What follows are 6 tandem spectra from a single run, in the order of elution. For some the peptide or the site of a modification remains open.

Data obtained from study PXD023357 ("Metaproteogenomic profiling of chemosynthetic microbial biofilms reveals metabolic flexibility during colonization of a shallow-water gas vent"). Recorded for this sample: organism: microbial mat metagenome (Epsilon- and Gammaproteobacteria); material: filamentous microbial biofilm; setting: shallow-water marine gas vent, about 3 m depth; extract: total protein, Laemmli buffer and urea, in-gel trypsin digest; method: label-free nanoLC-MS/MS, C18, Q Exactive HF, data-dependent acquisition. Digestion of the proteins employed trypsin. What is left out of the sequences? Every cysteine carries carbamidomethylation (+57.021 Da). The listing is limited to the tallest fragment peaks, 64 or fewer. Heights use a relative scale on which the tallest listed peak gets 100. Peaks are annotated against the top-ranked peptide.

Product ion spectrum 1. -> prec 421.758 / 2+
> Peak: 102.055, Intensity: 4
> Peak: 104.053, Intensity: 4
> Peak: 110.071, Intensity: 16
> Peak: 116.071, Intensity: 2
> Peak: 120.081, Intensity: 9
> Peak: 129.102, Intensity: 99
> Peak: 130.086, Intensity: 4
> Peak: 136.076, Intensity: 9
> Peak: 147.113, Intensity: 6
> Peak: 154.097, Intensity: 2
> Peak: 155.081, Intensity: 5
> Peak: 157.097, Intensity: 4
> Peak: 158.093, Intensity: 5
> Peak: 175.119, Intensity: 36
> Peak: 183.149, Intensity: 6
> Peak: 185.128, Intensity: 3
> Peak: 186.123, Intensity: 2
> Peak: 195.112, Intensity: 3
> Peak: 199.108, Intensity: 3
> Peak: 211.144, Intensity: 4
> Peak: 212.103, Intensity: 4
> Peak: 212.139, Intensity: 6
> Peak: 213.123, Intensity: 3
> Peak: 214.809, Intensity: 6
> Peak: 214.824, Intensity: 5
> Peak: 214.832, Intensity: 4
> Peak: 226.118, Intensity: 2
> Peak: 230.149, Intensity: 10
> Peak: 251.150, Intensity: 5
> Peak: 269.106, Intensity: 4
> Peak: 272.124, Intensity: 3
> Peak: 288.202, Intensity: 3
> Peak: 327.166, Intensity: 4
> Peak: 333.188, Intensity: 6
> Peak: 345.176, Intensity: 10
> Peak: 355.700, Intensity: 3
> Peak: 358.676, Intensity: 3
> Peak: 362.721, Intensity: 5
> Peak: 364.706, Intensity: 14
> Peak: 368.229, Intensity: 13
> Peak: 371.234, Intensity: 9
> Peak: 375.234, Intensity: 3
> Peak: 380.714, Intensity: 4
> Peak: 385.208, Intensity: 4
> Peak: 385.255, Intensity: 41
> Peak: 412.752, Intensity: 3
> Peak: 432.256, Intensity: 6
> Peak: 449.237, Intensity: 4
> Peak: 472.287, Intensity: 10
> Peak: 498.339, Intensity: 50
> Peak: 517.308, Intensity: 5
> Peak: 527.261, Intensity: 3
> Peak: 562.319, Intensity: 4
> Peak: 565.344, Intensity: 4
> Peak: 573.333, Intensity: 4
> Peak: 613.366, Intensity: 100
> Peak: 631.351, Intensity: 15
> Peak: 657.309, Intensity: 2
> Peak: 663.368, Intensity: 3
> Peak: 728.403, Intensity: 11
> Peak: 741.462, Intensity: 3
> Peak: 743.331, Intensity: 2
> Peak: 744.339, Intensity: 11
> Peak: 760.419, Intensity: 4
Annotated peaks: y1-NH3 158.09, y1 175.12, IP-CO internal 183.15, IP internal 211.14, b2-H2O 212.14, b2-NH3 213.12, b2 230.15, y2 288.20, b3-H2O 327.17, b3 345.18, y6-NH3²⁺ 362.72, y3-NH3 368.23, y6²⁺ 371.23, y3 385.26, prec-H2O²⁺ 412.75, y4 498.34, y5 613.37, y6 741.46
Top candidate: TKDIPIR
Certainty: highly likely, 95%
Close rivals: none found
Modified residues: none | Backbone bonds with an ion: 6 of 6 | Measured neutral mass: 841.501 Da

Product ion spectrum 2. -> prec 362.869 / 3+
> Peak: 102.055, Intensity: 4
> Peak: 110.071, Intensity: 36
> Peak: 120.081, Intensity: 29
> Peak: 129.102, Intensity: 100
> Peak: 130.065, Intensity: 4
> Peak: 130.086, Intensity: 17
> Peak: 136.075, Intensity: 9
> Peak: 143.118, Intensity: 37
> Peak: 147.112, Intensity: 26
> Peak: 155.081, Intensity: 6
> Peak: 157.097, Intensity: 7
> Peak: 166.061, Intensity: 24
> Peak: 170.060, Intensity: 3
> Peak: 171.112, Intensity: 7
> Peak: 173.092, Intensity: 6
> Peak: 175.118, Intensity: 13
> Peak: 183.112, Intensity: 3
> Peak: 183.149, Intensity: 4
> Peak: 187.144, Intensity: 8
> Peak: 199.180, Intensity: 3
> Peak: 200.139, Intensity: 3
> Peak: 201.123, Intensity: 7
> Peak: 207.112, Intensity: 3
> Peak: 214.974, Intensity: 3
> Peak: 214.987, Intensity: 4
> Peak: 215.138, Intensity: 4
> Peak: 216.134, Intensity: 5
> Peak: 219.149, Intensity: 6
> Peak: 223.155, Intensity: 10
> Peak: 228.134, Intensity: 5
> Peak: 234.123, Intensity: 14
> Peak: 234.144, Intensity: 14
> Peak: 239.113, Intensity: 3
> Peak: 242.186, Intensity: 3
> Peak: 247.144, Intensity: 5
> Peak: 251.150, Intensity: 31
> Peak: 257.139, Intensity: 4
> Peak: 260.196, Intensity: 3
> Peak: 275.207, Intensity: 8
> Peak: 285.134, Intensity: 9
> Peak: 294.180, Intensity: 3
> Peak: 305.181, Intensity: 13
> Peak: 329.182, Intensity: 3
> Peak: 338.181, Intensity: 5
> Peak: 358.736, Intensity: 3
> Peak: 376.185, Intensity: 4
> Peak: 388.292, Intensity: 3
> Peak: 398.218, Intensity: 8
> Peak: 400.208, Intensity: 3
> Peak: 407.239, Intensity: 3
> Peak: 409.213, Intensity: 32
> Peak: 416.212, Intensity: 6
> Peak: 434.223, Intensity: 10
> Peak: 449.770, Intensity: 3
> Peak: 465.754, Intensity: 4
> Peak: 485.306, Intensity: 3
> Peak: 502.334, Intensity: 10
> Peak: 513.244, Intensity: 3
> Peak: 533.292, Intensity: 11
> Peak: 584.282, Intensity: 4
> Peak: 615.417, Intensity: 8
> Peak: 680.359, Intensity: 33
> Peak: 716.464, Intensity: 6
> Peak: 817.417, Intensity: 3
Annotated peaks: Imm-E 102.06, Imm-H 110.07, Imm-F 120.08, a2 129.10, y1-NH3 130.09, y1 147.11, b2 157.10, y2-H2O 216.13, FV-CO internal 219.15, IH-CO internal 223.16, y2 234.14, a3 242.19, FV internal 247.14, IH internal 251.15, HF-CO internal 257.14, HF internal 285.13, y3 305.18, FVE internal 376.19, IHF internal 398.22, y7-H2O²⁺ 400.21, b4 407.24, y7²⁺ 409.21, y4-H2O 416.21, y4 434.22, y8²⁺ 465.75, HFVE internal 513.24, y5 533.29, y6 680.36, y7 817.42
Top candidate: GVIHFVEASK
Certainty: almost certain, 99%
Close rivals: none found
Modified residues: none | Backbone bonds with an ion: 8 of 9 | Measured neutral mass: 1085.585 Da

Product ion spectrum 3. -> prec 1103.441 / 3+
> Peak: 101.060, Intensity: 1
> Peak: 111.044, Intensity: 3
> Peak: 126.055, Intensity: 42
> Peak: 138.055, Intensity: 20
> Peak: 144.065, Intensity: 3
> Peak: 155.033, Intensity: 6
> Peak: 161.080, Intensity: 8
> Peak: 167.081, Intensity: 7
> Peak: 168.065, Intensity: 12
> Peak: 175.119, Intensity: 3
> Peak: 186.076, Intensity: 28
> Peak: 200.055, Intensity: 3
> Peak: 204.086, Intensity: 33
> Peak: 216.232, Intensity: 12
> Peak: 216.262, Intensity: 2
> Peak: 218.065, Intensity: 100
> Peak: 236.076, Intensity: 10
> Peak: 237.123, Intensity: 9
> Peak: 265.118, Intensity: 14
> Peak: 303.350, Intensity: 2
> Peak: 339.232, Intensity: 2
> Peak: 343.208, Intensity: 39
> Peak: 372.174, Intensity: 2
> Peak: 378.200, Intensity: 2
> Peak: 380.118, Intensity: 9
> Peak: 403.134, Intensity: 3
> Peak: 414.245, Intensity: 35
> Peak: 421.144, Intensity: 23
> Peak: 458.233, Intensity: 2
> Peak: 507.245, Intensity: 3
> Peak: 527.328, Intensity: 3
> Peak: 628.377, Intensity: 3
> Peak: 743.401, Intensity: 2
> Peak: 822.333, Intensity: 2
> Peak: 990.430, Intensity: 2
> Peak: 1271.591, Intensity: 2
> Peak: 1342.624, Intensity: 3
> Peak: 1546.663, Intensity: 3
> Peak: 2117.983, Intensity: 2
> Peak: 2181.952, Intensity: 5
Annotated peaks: nothing assigned
Top candidate: unidentified
Measured neutral mass: 3307.301 Da

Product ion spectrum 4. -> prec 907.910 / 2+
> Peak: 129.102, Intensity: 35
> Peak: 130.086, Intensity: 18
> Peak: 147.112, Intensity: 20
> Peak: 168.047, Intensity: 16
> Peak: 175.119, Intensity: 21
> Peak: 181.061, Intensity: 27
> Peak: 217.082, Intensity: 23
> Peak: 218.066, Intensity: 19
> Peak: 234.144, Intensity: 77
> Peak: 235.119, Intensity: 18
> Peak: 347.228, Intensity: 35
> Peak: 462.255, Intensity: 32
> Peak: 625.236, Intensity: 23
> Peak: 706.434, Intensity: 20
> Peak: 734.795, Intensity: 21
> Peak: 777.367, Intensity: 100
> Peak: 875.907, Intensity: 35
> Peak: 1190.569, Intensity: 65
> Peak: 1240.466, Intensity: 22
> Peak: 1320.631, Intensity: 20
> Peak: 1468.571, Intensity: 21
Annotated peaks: nothing assigned
Top candidate: no confident match
Measured neutral mass: 1813.805 Da

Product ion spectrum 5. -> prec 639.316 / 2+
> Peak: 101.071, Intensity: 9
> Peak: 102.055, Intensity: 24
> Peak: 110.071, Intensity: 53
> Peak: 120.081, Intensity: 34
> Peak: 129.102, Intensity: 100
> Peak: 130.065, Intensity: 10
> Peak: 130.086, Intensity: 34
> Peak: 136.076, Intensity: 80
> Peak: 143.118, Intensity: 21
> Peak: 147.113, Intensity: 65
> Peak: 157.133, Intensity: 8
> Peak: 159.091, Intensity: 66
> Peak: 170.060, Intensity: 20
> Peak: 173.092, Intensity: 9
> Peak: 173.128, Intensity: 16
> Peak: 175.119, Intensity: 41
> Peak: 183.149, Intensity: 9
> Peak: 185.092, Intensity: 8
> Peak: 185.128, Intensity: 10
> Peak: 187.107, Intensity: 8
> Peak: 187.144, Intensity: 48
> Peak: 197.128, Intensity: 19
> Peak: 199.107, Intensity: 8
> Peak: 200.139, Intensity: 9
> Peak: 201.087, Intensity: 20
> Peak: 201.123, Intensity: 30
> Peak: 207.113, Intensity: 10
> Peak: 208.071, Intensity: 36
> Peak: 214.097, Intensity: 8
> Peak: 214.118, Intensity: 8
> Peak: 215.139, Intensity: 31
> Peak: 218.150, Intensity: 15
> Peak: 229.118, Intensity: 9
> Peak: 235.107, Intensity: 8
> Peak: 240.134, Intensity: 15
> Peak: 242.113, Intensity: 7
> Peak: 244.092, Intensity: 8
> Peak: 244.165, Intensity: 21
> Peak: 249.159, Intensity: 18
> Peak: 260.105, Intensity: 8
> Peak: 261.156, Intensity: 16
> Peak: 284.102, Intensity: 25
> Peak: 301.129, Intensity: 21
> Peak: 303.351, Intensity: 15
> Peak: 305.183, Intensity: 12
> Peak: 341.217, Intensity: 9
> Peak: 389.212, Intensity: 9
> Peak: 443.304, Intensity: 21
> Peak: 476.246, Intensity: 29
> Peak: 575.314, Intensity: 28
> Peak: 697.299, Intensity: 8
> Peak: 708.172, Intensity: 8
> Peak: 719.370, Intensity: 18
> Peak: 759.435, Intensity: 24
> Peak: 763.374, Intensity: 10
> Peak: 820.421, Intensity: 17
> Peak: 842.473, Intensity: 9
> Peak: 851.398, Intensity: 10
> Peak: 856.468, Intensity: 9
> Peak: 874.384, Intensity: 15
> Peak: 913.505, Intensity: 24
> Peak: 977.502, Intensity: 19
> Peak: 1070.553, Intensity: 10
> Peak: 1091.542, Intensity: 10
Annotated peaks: nothing assigned
Top candidate: unassigned
Measured neutral mass: 1276.617 Da

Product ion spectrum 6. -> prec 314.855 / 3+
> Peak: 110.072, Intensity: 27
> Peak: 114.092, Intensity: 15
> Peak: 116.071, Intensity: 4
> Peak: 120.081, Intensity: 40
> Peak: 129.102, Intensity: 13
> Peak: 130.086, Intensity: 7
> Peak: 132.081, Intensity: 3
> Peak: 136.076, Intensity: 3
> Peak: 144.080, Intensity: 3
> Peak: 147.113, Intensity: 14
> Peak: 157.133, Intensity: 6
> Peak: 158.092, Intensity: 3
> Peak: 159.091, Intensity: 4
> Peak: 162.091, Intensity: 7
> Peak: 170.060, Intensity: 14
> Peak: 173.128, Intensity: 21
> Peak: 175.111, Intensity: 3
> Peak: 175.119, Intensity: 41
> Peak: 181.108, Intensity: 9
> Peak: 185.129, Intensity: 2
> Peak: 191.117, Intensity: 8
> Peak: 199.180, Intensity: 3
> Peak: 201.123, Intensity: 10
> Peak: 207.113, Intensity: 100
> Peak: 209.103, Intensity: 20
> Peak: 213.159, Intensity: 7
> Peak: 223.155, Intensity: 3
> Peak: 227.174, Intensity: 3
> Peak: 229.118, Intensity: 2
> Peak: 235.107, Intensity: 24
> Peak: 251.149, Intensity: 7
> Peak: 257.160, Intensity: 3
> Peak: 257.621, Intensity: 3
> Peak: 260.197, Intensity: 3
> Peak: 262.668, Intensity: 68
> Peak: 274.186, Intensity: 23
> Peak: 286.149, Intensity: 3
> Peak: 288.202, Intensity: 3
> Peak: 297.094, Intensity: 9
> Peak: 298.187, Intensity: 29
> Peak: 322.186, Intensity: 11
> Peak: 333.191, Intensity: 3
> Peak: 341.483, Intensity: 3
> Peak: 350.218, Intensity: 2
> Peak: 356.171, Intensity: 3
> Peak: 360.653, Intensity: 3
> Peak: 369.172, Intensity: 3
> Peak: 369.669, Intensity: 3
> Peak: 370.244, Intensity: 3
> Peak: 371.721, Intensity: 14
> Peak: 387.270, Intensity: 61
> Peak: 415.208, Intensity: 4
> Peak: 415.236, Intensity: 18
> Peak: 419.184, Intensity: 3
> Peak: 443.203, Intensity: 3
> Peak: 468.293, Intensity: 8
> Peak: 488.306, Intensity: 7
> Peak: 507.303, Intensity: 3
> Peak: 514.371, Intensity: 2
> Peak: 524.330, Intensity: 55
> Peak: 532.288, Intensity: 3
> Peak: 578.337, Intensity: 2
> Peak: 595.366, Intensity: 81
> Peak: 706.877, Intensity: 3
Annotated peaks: Imm-H 110.07, Imm-F 120.08, y1-NH3 158.09, a2 173.13, y1 175.12, AH-CO internal 181.11, b2 201.12, SF-CO internal 207.11, AH internal 209.10, IV internal 213.16, HI-CO internal 223.16, SF internal 235.11, HI internal 251.15, y2-NH3 257.16, y4²⁺ 262.67, y2 274.19, y5²⁺ 298.19, AHI internal 322.19, HIV internal 350.22, FAH internal 356.17, y3-NH3 370.24, y6²⁺ 371.72, y3 387.27, y7²⁺ 415.24, SFAH internal 443.20, y4-NH3 507.30, y4 524.33, y5-NH3 578.34, y5 595.37
Top candidate: LSFAHIVR
Certainty: about even, 40%
Close rivals: LFSAHIVR - less likely, 35%
These differ by one swap of neighbours.
Measured neutral mass: 941.543 Da